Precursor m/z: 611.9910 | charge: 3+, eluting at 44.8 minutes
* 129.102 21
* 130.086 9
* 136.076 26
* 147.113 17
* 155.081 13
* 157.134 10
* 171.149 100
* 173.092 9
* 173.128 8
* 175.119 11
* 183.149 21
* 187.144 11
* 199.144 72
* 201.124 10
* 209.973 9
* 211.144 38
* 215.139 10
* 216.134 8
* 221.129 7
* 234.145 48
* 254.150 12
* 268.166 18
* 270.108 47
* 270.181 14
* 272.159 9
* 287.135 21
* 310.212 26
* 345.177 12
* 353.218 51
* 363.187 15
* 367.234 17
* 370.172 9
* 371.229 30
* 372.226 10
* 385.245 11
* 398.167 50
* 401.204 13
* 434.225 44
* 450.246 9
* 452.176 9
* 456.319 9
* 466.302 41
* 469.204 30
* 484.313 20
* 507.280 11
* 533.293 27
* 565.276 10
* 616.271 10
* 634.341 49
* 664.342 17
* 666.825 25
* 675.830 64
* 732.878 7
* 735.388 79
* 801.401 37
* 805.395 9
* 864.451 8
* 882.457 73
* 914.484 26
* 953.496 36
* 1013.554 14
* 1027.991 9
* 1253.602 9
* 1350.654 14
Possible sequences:
1. VVATIPGDQAFTTVAESK - very strong, 99%
Molecular formula: C81H132N20O28
Calculated mass: 1832.9520 Da
Share of listed intensity explained: 80%
Backbone bonds with an ion: 14 of 17
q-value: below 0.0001
Protein: ABC transporter substrate-binding protein (H16_A3660, Q0K5K4)
Position in protein: 379-396
Precursor neutral mass: 1832.951 Da
Identified fragments:
- a2, 171.149
- y7, 735.388
- y8, 882.457
- b2, 199.144
- y13^2+, 675.830
- b4-H2O, 353.218
- internal PGDQ, 398.167
- y6, 634.341
- y2, 234.145
- internal PGD, 270.108
- y4, 434.225
- b5-H2O, 466.302
- internal IP, 211.144
- y9, 953.496
- internal PGDQA, 469.204
- b4, 371.229
- y5, 533.293
- y13-H2O^2+, 666.825
- y1-H2O, 129.102
- internal IP-CO, 183.149
- b5, 484.313
- internal IPG, 268.166
- y1, 147.113
- y3, 363.187
- b3, 270.181
- y13, 1350.654
- internal TVAE, 401.204
- internal PG, 155.081
- y3-H2O, 345.177
- internal VAT-H2O, 254.150
- internal TI-CO, 187.144
- internal VATI, 385.245
- internal TV, 201.124
- internal PGDQAF, 616.271
- internal TI, 215.139
- y3-H2O^2+, 173.092
- y12, 1253.602
- internal VAT, 272.159
- a5, 456.319
- y1-NH3, 130.086
- internal TV-CO, 173.128
- b9-NH3, 864.451
- y2-H2O, 216.134

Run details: The sample derives from Cupriavidus necator H16. Sample conditions: strain: H16 (DSM 428); genome: GCA_000009285.2; material: whole cells; setting: chemostat steady state; medium: minimal medium, ammonium limitation (fructose carbon source); dilution rate: 0.20 per hour. Protease for the digest: trypsin. The measurements used Q Exactive HF as the mass spectrometer and HCD for fragmentation.